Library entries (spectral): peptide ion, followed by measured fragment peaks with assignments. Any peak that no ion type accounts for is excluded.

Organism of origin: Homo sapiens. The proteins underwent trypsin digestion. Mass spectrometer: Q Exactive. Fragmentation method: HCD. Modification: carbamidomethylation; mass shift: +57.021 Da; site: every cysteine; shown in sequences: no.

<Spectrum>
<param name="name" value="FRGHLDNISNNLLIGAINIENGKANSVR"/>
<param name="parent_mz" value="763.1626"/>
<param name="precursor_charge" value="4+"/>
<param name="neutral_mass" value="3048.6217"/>
<mass_to_charge>199.180 200.139 227.175 228.134 242.150 355.234 363.687 420.708 477.250 498.257 511.762 546.299 568.782 577.788 601.316 626.296 634.809 657.858 682.839 691.351 693.378 721.887 726.366 731.418 739.380 747.893 778.429 834.971 840.407 845.457 953.493 974.499 1087.584 1201.626 1314.713 1442.767</mass_to_charge>
<i>14 13 19 16 21 13 14 49 22 13 14 21 13 21 24 29 100 22 27 73 17 90 20 13 14 21 82 52 23 34 21 67 32 51 13 23</i>
<ion>"LL-CO internal" "KA internal" "LL internal" "NI internal" "IGA internal" "LIGA internal" "b6(2+)" "b7(2+)" "b8(2+)" "b4" "b9-H2O(2+)" "y5" "b10-H2O(2+)" "b10(2+)" "y11(2+)" "b11-NH3(2+)" "b11(2+)" "y12(2+)" "b12-NH3(2+)" "b12(2+)" "y13(2+)" "y14(2+)" "b6" "y7" "b13-NH3(2+)" "b13(2+)" "y15(2+)" "y16(2+)" "b7" "y8" "b8" "y9" "y10" "y11" "y12" "y14"</ion>
</Spectrum>
Posterior probability: 99%

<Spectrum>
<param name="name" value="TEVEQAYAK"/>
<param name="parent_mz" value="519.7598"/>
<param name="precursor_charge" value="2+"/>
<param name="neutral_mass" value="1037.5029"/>
<mass_to_charge>101.071 102.055 129.102 130.086 136.076 147.113 201.123 203.102 218.150 229.118 231.097 258.108 311.135 329.145 357.176 381.213 428.213 452.250 563.283 580.308 691.340 709.350 808.418 937.461</mass_to_charge>
<i>8 7 21 10 6 18 11 100 16 8 76 6 9 10 10 21 10 19 13 20 11 48 79 7</i>
<ion>"Q immonium" "E immonium" "y1-H2O" "y1-NH3" "Y immonium" "y1" "y2-NH3" "a2" "y2" "EV internal" "b2" "EQ internal" "EQA-H2O internal" "EQA internal" "VEQ internal" "y3" "VEQA internal" "y4" "y5-NH3" "y5" "y6-H2O" "y6" "y7" "y8"</ion>
</Spectrum>
Posterior probability: 99%